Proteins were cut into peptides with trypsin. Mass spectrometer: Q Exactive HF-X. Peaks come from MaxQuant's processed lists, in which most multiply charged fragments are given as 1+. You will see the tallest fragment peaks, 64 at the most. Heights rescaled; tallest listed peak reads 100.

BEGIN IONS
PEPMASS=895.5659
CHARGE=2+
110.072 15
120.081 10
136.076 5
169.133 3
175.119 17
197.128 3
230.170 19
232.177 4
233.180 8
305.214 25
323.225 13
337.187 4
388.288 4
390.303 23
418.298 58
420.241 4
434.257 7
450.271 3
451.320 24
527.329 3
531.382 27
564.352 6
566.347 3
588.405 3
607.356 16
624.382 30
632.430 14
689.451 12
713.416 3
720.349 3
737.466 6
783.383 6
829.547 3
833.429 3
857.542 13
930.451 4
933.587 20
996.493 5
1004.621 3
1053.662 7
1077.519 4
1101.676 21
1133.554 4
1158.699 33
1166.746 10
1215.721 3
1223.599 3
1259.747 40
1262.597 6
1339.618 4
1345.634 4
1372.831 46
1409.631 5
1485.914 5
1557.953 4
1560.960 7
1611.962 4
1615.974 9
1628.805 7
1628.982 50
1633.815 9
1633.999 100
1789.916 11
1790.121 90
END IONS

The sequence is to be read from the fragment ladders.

Precursor neutral mass is 1789.117 Da (m/z 895.5659, charge state 2+).

y series read C-terminus first; origin at water plus a proton (19.018):
y1 175.119: +156.101 = R
y(n) 527.329: +352.210 = an unread stretch
y(n) 624.382: +97.053 = P
y(n) 737.466: +113.084 = L/I
y(n) 933.587: +196.121 = a mass that would fit P + V
y(n) 1004.621: +71.034 = A
y(n) 1101.676: +97.055 = P
y(n) 1158.699: +57.023 = G
y(n) 1259.747: +101.048 = T
y(n) 1372.831: +113.084 = L/I
End of the y ladder to MH+: 417.29 = L/I with the terminal +304.21

b series read N-terminus first; origin at a proton (1.007):
b1 418.298: +417.291 = L/I with the terminal +304.21
b2 531.382: +113.084 = L/I
b3 632.430: +101.048 = T
b4 689.451: +57.021 = G
b6 857.542: +168.091 = a mass that would fit A + P
b8 1053.662: +196.120 = a mass that would fit P + V
b9 1166.746: +113.084 = L/I

Reading, N- to C-terminus: (tmtpro)-LLTGPA[196.120 Da]LP[352.210 Da]R (unresolved stretches are given as masses). I and L are not distinguished.

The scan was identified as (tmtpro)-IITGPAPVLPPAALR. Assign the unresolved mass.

196.120 = PV (calculated 196.121)
352.210 = PAAL (calculated 352.211)
Peptide mass: 1789.115 Da (calculated).

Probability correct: 99%
Interpreted peaks: 169.133 [internal PV-CO]; 175.119 [y1]; 197.128 [internal PV]; 305.214 [whole tag]; 337.187 [internal PPAA]; 390.303 [a1]; 418.298 [b1]; 450.271 [internal PPAAL]; 527.329 [y5]; 531.382 [b2]; 607.356 [y6-NH3]; 624.382 [y6]; 632.430 [b3]; 689.451 [b4]; 737.466 [y7]; 829.547 [a6]; 857.542 [b6]; 933.587 [y9]; 1004.621 [y10]; 1053.662 [b8]; 1101.676 [y11]; 1158.699 [y12]; 1166.746 [b9]; 1259.747 [y13]; 1372.831 [y14]; 1790.121 [parent]